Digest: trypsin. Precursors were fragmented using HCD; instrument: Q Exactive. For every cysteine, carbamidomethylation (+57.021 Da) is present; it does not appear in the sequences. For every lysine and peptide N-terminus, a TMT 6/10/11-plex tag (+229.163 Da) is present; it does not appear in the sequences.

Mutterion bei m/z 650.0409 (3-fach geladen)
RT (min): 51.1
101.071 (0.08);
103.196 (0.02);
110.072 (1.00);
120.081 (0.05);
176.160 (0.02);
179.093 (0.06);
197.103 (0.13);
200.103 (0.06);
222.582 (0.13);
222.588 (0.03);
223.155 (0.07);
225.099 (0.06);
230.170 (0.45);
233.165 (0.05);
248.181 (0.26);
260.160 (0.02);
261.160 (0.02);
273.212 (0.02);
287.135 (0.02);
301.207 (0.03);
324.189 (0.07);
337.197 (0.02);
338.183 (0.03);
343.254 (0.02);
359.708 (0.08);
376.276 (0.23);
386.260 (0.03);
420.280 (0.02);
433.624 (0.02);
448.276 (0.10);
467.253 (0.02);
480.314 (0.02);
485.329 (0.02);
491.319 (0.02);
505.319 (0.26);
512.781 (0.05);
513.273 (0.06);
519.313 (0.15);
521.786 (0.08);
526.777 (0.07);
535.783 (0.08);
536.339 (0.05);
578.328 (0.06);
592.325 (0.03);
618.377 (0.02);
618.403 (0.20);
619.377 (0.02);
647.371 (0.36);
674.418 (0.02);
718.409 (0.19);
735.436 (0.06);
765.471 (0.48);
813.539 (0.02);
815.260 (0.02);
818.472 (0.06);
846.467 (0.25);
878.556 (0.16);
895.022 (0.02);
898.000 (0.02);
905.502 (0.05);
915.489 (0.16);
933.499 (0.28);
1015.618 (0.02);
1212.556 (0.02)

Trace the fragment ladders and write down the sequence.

Precursor at m/z 650.0409 and 3+, hence neutral mass 1947.101 Da.

The y series goes from the C-terminus, and its starting value is water plus a proton (19.018):
y1 376.276: +357.258 = K(+229.16)
y2 505.319: +129.043 = E
y3 618.403: +113.084 = L/I
y4 765.471: +147.068 = F
y5 878.556: +113.085 = L/I
y6 1015.618: +137.062 = H
Final y -> MH+: 932.49 = an unresolved gap

b ions: N-terminus first, starting mass one proton (1.007):
b1 301.207: +300.200 = A with the terminal +229.16
b2 448.276: +147.069 = F
b3 519.313: +71.037 = A
b4 647.371: +128.058 = Q
b5 718.409: +71.038 = A
b6 846.467: +128.058 = Q
b7 933.499: +87.032 = S

So the match is AFAQAQSHIFIEK, and its mass works out to 1947.098 Da. The mass differences alone cannot distinguish L from I.

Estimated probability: 99%
Fragment annotation: 101.071 = imm Q, 110.072 = imm H, 120.081 = imm F, 197.103 = SH-CO internal, 200.103 = AQ internal, 225.099 = SH internal, 230.170 = intact tag, 233.165 = IF-CO internal, 261.160 = IF internal, 273.212 = a1, 287.135 = AQS internal, 301.207 = b1, 338.183 = SHI internal, 376.276 = y1, 420.280 = a2, 448.276 = b2, 491.319 = a3, 505.319 = y2, 519.313 = b3, 526.777 = b8-H2O++, 535.783 = b8++, 592.325 = b9++, 618.403 = y3, 619.377 = a4, 647.371 = b4, 718.409 = b5, 765.471 = y4, 818.472 = a6, 846.467 = b6, 878.556 = y5, 905.502 = a7, 915.489 = b7-H2O, 933.499 = b7, 1015.618 = y6